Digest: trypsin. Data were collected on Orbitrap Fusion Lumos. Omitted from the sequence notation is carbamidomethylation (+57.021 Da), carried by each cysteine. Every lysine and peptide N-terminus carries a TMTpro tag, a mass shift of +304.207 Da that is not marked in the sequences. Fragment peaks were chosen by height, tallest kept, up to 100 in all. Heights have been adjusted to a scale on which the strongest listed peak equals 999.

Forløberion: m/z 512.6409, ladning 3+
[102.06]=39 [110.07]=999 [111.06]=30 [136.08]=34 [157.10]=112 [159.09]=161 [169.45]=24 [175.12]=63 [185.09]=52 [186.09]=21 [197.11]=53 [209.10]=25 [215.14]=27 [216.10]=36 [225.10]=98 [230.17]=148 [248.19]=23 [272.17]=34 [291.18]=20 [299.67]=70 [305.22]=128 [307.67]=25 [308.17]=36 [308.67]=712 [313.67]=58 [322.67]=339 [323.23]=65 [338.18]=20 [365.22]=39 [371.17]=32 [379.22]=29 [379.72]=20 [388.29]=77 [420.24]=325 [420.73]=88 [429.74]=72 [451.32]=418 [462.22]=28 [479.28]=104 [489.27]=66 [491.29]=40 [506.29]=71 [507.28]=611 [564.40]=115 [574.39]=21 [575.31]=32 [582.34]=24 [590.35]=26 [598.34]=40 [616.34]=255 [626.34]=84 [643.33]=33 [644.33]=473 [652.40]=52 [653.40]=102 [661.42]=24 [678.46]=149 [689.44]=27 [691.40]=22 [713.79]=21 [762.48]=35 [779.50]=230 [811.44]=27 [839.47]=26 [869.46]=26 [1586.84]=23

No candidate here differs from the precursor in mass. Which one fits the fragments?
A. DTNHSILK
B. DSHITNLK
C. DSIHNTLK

B
b and y ions matched in the spectrum: 3 for A, 10 for B and 6 for C.

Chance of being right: 0.99
Peak labels: y1 = 451.32; y2 = 564.40; y3 = 678.46; y4 = 779.50; b1 = 420.24; b2 = 507.28; b3 = 644.33; b3++ = 322.67; b4++ = 379.22; b5++ = 429.74; y3-NH3 = 661.42; b2-H2O = 489.27; b3-H2O++ = 313.67; b5-H2O++ = 420.73; a2 = 479.28; a3 = 616.34; SH-CO internal = 197.11; IT internal = 215.14; TN internal = 216.10; SH internal = 225.10; SHI internal = 338.18; Imm-H = 110.07; whole tag = 305.22